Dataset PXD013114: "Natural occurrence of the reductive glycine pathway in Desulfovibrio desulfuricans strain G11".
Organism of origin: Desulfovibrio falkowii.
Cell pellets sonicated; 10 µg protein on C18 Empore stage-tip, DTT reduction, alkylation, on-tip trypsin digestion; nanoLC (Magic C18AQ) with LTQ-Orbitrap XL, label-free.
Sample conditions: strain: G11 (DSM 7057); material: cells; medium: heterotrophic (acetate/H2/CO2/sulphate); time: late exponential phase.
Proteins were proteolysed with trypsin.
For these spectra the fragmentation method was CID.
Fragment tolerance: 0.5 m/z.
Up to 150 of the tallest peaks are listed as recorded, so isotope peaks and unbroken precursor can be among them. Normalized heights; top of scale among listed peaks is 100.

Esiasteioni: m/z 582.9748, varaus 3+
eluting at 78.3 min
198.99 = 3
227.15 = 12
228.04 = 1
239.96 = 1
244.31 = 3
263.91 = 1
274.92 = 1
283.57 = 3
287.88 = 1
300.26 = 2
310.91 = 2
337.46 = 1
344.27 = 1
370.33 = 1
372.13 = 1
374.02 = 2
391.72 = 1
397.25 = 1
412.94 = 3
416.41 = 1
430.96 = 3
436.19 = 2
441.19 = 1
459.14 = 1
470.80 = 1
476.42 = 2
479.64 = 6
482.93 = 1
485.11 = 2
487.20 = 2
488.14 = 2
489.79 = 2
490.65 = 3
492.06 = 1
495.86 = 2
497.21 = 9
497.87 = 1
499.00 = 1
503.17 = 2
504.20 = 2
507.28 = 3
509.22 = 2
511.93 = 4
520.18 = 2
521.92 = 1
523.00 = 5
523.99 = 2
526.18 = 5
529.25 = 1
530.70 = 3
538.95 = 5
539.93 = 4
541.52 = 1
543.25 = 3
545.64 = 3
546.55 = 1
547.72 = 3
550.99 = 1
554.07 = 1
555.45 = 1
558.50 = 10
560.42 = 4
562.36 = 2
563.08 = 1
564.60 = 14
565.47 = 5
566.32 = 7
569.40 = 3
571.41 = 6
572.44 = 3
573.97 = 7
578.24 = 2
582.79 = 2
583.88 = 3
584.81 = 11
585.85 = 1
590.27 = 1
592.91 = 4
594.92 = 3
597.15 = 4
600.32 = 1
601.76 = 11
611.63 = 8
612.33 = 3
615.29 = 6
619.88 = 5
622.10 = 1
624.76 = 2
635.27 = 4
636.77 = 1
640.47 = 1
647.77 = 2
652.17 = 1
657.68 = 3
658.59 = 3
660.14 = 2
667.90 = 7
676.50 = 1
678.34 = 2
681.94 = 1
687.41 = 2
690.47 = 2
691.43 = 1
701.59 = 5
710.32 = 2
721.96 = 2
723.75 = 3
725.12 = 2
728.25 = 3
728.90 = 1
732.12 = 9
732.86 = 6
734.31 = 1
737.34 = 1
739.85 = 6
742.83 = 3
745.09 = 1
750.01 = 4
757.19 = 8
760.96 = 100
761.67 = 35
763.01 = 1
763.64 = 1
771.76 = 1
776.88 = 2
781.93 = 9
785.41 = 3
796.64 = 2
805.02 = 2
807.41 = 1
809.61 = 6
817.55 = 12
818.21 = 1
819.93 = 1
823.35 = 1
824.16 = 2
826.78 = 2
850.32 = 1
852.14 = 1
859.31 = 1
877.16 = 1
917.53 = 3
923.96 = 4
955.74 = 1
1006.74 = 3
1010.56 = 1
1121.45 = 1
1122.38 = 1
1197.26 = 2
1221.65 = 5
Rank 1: LLGEITDGLSADEASKK (prob. 99%)
PTMs: none
Formula: C74H127N19O29
Matched intensity: 27%
Bond coverage: 5 of 16
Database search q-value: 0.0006
Neutral mass: 1745.903 Da
Residues the ladder does not order: T6-K17
Interpreted peaks: 760.96 -> y15(2+); 227.15 -> b2; 817.55 -> y16(2+); 732.12 -> y14(2+); 667.90 -> y13(2+); 1221.65 -> y12; 526.18 -> b5